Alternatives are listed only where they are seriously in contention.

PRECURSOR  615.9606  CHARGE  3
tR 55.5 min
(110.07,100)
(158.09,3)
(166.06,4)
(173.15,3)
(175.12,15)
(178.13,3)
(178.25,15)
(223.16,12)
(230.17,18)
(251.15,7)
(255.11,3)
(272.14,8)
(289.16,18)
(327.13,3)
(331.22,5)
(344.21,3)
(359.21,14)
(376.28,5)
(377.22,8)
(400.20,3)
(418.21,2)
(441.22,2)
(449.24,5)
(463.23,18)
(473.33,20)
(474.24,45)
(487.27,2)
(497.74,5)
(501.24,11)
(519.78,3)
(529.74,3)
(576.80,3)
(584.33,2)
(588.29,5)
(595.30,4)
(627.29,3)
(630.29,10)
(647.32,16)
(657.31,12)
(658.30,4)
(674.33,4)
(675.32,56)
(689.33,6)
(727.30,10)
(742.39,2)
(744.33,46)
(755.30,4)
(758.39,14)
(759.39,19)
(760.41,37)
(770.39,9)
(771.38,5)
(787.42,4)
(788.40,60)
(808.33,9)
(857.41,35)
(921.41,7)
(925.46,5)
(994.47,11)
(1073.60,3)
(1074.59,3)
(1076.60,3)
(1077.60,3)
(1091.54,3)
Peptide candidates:
1) [TMT6plex]-EN[Deamidated]GGSIHINEM[Oxidation]ENR [99%]
Mods: a TMT 6/10/11-plex tag on the N-terminus, deamidation on N2 and oxidation on M11 | Formula: C71[13C]4H121N22[15N]O29S | Monoisotopic mass: 1844.8526 Da | Share of listed intensity explained: 79% | Backbone bonds with an ion: 11 of 13 | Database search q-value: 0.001 | Protein: Ferrous iron transport protein B (Dhaf_0292, B8G0U1) | Position in protein: 234-247 | Precursor neutral mass: 1844.860 Da
Marked peaks: y_1 = 175.12, y_2 = 289.16, y_3 = 418.21, y_6 = 808.33, y_7 = 921.41, y_8++ = 529.74, y_13++ = 744.33, b_1 = 359.21, b_2 = 474.24, b_4 = 588.29, b_5 = 675.32, b_6 = 788.40, b_7 = 925.46, b_7++ = 463.23, b_8++ = 519.78, b_9++ = 576.80, y_1-NH3 = 158.09, y_2-NH3 = 272.14, y_3-H2O = 400.20, y_4-CH4SO = 501.24, y_5-CH4SO = 630.29, y_7-CH4SO = 857.41, y_8-CH4SO = 994.47, y_8-CH4SO++ = 497.74, b_5-H2O = 657.31, b_6-H2O = 770.39, b_6-NH3 = 771.38, a_1 = 331.22, a_5 = 647.32, a_6 = 760.41, internal-IH-CO = 223.16, internal-IH = 251.15, Imm-H = 110.07, cleaved tag = 230.17

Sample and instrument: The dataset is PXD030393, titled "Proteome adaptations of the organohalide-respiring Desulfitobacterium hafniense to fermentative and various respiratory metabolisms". The sample is from Desulfitobacterium hafniense DCB-2. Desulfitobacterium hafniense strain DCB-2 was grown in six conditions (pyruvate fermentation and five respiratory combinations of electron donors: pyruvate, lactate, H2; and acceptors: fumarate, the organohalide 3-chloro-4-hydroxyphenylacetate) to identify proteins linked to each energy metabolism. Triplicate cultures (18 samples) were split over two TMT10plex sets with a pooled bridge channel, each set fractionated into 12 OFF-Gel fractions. Conditions of this sample: strain: DCB-2; material: cells; extract: OFF-Gel peptide fraction; fraction: 01. The protein sample was treated with trypsin for digestion. Fragment spectra were generated by HCD and measured on Orbitrap Fusion Lumos.